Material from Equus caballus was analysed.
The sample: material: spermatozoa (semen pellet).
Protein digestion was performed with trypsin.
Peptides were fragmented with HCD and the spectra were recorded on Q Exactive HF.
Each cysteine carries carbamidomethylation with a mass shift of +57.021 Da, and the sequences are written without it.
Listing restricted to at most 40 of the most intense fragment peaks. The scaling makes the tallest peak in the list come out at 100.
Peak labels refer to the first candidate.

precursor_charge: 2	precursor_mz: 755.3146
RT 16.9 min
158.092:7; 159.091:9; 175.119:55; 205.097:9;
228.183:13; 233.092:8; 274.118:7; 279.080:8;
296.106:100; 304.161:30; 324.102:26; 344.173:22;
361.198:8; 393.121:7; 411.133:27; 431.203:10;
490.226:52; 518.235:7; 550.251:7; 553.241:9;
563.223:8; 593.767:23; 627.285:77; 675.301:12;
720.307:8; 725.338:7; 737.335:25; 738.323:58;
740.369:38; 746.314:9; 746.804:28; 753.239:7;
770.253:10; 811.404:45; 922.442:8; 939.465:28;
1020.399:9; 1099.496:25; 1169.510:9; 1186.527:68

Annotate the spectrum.
y1 +R 175.119 | y2 +E 304.161 | y4 +GE 490.226 | y5 +H 627.285 | y6 +L 740.369 | y7 +A 811.404 | y8 +Q 939.465 | y9 +C 1099.496 | y9++ 550.251 | y10 +S 1186.527 | y10++ 593.767 | y11++ +Y 675.301 | b2 +CY 324.102 | b3 +S 411.133 | b6 +CQA 770.253 | b8 +LH 1020.399 | y1-NH3 158.092 | y8-NH3 922.442 | y10-NH3 1169.510 | b3-H2O 393.121 | b6-NH3 753.239 | a2 296.106 | prec-H2O++ 746.314 | prec-NH3++ 746.804

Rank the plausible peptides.
1. CYSCQALHGEER (99%)

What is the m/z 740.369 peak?
The identity of the m/z 740.369 peak is y6: the last 6 residues (LHGEER), charge 1+.